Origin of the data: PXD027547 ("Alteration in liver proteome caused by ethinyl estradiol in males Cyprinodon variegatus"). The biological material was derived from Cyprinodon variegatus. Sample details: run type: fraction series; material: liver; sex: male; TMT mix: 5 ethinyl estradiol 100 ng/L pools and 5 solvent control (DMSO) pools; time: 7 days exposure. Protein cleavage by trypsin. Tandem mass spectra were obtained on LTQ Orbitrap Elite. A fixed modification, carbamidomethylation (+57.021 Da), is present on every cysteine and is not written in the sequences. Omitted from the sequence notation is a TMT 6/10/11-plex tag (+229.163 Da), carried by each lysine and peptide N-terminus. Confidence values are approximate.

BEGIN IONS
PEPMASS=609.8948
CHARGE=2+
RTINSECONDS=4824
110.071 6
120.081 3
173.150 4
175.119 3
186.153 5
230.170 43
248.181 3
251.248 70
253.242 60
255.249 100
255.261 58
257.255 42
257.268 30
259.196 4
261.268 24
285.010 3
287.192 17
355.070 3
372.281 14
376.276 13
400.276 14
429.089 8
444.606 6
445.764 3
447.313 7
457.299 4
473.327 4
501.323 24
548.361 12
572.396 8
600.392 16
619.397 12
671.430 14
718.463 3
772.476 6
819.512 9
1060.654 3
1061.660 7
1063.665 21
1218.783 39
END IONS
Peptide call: GITVATAK
Probability correct: 99%
Also possible: none close
Modified residues: only the fixed ones
Elemental formula: C49[13C]8H101N11[15N]2O15
Calculated mass: 1217.7749 Da
Precursor error: +0.1 ppm
Share of listed intensity explained: 36%
Cleavages seen: 7 of 7
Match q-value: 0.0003
Assignments: tag ion (230.17); a1+ (259.20); b1+ (287.19); a2+ (372.28); y1+ (376.28); b2+ (400.28); y2+ (447.31); a3+ (473.33); b3+ (501.32); y3+ (548.36); a4+ (572.40); b4+ (600.39); y4+ (619.40); b5+ (671.43); y5+ (718.46); b6+ (772.48); y6+ (819.51); p+ (1218.78)